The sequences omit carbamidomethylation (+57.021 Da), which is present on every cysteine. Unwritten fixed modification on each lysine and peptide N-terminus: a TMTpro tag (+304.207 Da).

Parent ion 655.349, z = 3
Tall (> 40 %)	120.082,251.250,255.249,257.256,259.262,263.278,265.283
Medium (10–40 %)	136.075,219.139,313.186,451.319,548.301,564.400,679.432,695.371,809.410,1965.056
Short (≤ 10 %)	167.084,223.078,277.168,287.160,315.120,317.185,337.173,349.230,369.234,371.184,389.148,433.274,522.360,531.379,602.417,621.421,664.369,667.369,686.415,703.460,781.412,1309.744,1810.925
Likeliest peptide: QDFNPSEYDLK (0.99)
Modified residues: only the fixed ones
Formula: C76[13C]14H136N16[15N]4O28
Bonds covered: 7 of 10
Neutral mass: 1963.025 Da
Fragment annotation: imm(F) 120.082, imm(Y) 136.075, b1 433.274, y1 451.319, b2 548.301, y2 564.400, a3 667.369, y3 679.432, b3 695.371, a4 781.412, b4 809.410

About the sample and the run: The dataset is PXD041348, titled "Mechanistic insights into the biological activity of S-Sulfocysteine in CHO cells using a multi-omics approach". Biological source: Cricetulus griseus. Sample details: run type: fraction series; strain: CHO-K1 GS; material: cells; extract: tryptic peptides, high pH reversed-phase fraction; fraction: fraction 2. Digestion protease: trypsin. Data acquired on timsTOF Pro.